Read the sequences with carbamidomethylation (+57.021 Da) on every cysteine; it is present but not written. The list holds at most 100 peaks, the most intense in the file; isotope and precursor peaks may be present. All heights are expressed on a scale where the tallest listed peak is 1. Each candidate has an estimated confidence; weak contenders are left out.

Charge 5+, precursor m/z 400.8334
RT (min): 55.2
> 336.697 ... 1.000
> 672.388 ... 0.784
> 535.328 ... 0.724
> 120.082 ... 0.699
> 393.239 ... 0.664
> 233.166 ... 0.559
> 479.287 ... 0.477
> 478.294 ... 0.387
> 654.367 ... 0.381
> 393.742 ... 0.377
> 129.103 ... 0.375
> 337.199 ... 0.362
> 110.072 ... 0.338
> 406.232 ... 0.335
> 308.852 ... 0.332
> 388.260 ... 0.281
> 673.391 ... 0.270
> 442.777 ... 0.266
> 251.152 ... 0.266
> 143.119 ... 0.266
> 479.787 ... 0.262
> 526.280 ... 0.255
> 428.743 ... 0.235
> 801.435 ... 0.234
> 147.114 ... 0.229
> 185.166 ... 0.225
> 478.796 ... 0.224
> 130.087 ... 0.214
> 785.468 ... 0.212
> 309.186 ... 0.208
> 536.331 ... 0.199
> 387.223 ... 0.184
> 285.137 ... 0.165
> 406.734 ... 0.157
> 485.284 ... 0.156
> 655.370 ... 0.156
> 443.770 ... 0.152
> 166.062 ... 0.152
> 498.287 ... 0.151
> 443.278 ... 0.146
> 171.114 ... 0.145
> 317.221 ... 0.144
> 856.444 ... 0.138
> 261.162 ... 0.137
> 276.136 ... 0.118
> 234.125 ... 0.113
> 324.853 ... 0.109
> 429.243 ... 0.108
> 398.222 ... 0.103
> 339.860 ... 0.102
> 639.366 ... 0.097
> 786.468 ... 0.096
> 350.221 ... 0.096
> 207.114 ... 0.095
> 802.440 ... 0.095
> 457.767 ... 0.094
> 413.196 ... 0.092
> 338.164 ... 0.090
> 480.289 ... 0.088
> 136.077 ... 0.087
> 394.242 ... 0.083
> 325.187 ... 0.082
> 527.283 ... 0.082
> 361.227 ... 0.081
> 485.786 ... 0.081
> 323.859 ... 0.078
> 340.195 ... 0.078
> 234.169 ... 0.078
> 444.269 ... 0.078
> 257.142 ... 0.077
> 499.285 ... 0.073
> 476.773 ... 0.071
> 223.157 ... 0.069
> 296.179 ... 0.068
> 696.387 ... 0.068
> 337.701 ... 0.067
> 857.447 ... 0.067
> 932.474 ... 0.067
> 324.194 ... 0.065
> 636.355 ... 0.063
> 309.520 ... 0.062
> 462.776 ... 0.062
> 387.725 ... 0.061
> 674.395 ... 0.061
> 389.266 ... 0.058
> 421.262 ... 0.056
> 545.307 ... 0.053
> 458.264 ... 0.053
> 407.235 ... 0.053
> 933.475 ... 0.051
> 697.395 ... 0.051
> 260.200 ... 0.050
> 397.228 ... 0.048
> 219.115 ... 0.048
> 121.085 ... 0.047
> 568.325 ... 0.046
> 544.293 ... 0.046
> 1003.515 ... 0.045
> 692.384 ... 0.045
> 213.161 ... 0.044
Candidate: LFKKYSFMAVIHFAGLK [very high, 99%]
Formula: C99H150N22O20S
Monoisotopic mass: 1999.1117 Da
Error: +9.4 ppm
Intensity explained: 63%
Protein match: UDP-glucose 4-epimerase (GALE, Q14376)
Neutral mass: 1999.131 Da
Order not fixed by the main ion series: L1-F2, K3-F7
Assignments: 336.697 [y6^2], 672.388 [y6], 535.328 [y5], 120.082 [immonium F], 393.239 [y7^2], 233.166 [a2], 478.294 [y9^2], 393.742 [y7^2 M+1], 129.103 [y1-H2O], 337.199 [y6^2 M+1], 110.072 [immonium H], 388.260 [y4], 673.391 [y6 M+1], 442.777 [y8^2], 251.152 [internal-IH], 143.119 [internal-AV-CO], 147.114 [y1], 185.166 [internal-VI-CO], 478.796 [y9^2 M+1], 130.087 [y1-NH3], 785.468 [y7], 536.331 [y5 M+1], 285.137 [internal-HF], 443.278 [y8^2 M+1], 171.114 [internal-AV], 317.221 [y3], 261.162 [b2], 276.136 [internal-FAG], 398.222 [internal-IHF], 786.468 [y7 M+1], 350.221 [internal-VIH], 457.767 [b7^2], 413.196 [internal-HFAG], 136.077 [immonium Y], 394.242 [y7^2 M+2], 234.169 [a2 M+1], 257.142 [internal-HF-CO], 223.157 [internal-IH-CO], 337.701 [y6^2 M+2], 674.395 [y6 M+2], 389.266 [y4 M+1], 421.262 [internal-AVIH], 458.264 [b7^2 M+1], 260.200 [y2], 397.228 [p-H2O^5], 219.115 [internal-FA], 121.085 [immonium F M+1], 213.161 [internal-VI]

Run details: Sample: Homo sapiens. Digestion of the proteins employed trypsin. The method of fragmentation was HCD.